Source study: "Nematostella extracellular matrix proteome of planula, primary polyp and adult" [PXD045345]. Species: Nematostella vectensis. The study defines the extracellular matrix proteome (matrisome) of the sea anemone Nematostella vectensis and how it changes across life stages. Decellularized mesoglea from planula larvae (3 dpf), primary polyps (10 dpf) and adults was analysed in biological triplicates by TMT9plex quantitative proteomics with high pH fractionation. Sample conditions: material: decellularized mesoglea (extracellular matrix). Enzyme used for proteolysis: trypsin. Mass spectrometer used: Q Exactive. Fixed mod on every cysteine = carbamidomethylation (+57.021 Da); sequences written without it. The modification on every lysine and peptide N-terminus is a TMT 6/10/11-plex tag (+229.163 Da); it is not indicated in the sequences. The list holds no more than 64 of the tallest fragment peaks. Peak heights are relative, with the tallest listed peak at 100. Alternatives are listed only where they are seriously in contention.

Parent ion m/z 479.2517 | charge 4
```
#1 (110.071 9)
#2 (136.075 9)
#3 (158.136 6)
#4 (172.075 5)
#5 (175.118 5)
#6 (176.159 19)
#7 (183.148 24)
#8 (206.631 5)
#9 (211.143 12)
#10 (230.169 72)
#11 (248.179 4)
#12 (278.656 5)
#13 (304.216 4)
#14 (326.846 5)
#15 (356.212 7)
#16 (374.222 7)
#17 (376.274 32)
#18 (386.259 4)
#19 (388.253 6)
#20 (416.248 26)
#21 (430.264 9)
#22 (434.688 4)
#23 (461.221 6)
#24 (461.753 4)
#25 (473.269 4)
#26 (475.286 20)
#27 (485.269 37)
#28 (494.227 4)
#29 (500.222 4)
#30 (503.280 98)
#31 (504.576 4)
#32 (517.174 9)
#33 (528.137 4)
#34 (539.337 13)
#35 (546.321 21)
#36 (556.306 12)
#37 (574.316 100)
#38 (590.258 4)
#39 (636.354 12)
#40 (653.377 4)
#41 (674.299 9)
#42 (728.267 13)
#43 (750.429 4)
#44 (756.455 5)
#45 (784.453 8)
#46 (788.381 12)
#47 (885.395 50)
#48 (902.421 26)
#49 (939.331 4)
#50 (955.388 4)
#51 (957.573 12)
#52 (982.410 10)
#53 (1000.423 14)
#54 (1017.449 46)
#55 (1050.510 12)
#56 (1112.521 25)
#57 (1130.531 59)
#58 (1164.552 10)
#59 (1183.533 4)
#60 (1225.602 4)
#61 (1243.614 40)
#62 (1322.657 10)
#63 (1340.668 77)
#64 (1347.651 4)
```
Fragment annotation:
  376.274 y1
  539.337 y2
  653.377 y3
  750.429 y4
  1017.449 y6
  1130.531 y7
  1243.614 y8
  1340.668 y9
  416.248 b1
  503.280 b2
  574.316 b3
  784.453 b5
  1050.510 b7
  1164.552 b8
  636.354 y3-NH3
  1000.423 y6-NH3
  500.222 y6-H2O^2+
  1112.521 y7-H2O
  1225.602 y8-H2O
  1322.657 y9-H2O
  485.269 b2-H2O
  556.306 b3-H2O
  388.253 a1
  475.286 a2
  546.321 a3
  756.455 a5
  183.148 int PL-CO
  211.143 int PL
  136.075 imm. Y
  230.169 cleaved tag
Candidate sequences:
- WSAPLIDNPNYK + a calcium ion in place of two protons (+37.947 Da) (site open) [probable, 90%]
Protein's organism: Nematostella vectensis
Precursor neutral mass: 1912.978 Da